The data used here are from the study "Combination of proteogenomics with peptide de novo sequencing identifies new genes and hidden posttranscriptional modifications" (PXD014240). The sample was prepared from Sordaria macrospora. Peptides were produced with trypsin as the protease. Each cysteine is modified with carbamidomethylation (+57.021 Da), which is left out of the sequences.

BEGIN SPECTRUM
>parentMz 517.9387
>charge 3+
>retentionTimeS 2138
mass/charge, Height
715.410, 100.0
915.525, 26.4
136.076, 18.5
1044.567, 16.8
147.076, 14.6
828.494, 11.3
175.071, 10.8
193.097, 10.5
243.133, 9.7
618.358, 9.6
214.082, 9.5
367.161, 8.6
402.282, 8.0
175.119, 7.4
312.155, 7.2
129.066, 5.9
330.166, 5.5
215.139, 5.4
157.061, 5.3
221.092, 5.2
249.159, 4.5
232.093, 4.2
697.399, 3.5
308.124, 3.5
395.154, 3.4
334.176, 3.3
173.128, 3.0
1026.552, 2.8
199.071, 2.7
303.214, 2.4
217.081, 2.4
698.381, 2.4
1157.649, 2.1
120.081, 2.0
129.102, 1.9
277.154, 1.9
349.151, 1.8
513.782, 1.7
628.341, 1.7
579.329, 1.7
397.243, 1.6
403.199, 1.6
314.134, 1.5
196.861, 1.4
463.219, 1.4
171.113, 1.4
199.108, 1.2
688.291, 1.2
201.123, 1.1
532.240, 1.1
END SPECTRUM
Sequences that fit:
1. SSGYIESLPTDVKR | 0.99
Molecular formula: C67H110N18O24
Explained intensity: 94%
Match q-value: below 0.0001
Protein match: Nucleosome assembly protein (SMACR_04506, A0A8S9A309)
Position in protein: 178-191
Taxon: Sordaria macrospora
Measured neutral mass: 1550.794 Da
Assignments: 715.410 -> y6; 915.525 -> y8; 136.076 -> Y immonium; 1044.567 -> y9; 147.076 -> a2; 828.494 -> y7; 175.071 -> b2; 193.097 -> internal GY-28; 243.133 -> internal IE; 618.358 -> y5; 214.082 -> b3-18; 367.161 -> a4; 402.282 -> y3; 175.119 -> y1; 312.155 -> internal IES-18; 330.166 -> internal IES; 215.139 -> internal IE-28; 157.061 -> b2-18; 221.092 -> internal GY; 249.159 -> internal YI-28; 232.093 -> b3; 697.399 -> y6-18; 308.124 -> internal SGY; 395.154 -> b4; 334.176 -> internal GYI; 173.128 -> internal SL-28; 1026.552 -> y9-18; 199.071 -> internal ES-18; 303.214 -> y2; 217.081 -> internal ES; 698.381 -> y6-17; 1157.649 -> y10; 277.154 -> internal YI; 513.782 -> y9-18(2+); 579.329 -> y10(2+); 314.134 -> internal PTD; 463.219 -> internal GYIE; 171.113 -> internal PT-28; 199.108 -> internal PT; 201.123 -> internal SL